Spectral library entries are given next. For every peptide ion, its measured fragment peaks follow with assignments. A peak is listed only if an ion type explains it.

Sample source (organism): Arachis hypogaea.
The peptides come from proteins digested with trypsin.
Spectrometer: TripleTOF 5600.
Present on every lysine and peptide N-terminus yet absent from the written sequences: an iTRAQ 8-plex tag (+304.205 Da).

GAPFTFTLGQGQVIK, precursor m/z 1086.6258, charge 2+
451.323	999 y(1)
362.233	927 b(1)
1139.641	500 b(8)
1078.101	428 parent-NH3(2+)
848.538	358 y(5)
564.407	357 y(2)
677.393	285 b(4)
1026.541	285 b(7)
1495.894	233 y(11)
1381.757	214 b(11)
Confidence in the match: 0.99